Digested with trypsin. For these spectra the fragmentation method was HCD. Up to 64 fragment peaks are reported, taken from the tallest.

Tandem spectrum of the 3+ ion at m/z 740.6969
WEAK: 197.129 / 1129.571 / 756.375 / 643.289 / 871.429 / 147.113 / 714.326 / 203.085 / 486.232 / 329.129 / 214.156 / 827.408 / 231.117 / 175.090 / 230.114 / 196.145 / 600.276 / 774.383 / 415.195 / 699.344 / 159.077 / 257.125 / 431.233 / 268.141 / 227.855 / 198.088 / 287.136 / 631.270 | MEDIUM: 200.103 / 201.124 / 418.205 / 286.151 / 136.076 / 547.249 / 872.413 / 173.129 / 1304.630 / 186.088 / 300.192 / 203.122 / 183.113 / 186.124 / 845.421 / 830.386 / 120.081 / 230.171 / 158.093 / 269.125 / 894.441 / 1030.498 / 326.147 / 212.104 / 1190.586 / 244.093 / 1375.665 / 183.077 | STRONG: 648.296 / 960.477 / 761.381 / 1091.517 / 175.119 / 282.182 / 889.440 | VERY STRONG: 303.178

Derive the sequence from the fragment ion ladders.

The precursor m/z of 740.6969 at charge 3+ translates to a neutral mass of 2219.069 Da.

The y series is read from the C-terminus and starts from water plus a proton (19.018):
y1 175.119: +156.101 = R
y2 303.178: +128.059 = Q
y3 418.205: +115.027 = D
y4 547.249: +129.044 = E
y5 648.296: +101.047 = T
y6 761.381: +113.085 = L/I
y7 889.440: +128.059 = Q
y8 960.477: +71.037 = A
y9 1091.517: +131.040 = M
y10 1190.586: +99.069 = V
y11 1304.630: +114.044 = N
y12 1375.665: +71.035 = A
Delta (MH+ - last y): 844.41 = an unassigned stretch

The b ions, taken from the N-terminus, build up from a proton (1.007):
b2 201.124: +200.117 = possibly L/I + S, or T + V
b3 300.192: +99.068 = V
b4 431.233: +131.041 = M
b 774.383: +343.150 = an unassigned stretch
b 845.421: +71.038 = A
b 1030.498: +185.077 = possibly A + N, or G + Q
b 1129.571: +99.073 = V

These steps get as far as <gap 200.117>VM<gap 343.150>AANVMAQLTEDQR, leaving the gaps open. I and L are not distinguished.

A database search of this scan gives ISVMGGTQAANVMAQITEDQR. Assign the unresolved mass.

200.117: IS, 200.116 by calculation
343.150: GGTQ, 343.149 by calculation
Peptide mass: 2219.067 Da (calculated).

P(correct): 0.99
Peaks accounted for: y1-NH3 = 158.093 | internal GT = 159.077 | a2 = 173.129 | internal MA-CO = 175.090 | y1 = 175.119 | b2-H2O = 183.113 | internal AN = 186.088 | internal QA = 200.103 | b2 = 201.124 | internal MA = 203.085 | internal VM-CO = 203.122 | internal TQ-H2O = 212.104 | internal TQ = 230.114 | internal VM = 231.117 | internal DQ = 244.093 | internal AAN = 257.125 | internal GTQ-H2O = 269.125 | b3-H2O = 282.182 | y2-NH3 = 286.151 | internal GTQ = 287.136 | b3 = 300.192 | y2 = 303.178 | y3 = 418.205 | b4 = 431.233 | y4 = 547.249 | y5-NH3 = 631.270 | y5 = 648.296 | b8-H2O = 756.375 | y6 = 761.381 | b8 = 774.383 | b9-H2O = 827.408 | b9 = 845.421 | y7-H2O = 871.429 | y7-NH3 = 872.413 | y7 = 889.440 | y8 = 960.477 | b11 = 1030.498 | y9 = 1091.517 | b12 = 1129.571 | y10 = 1190.586 | y11 = 1304.630 | y12 = 1375.665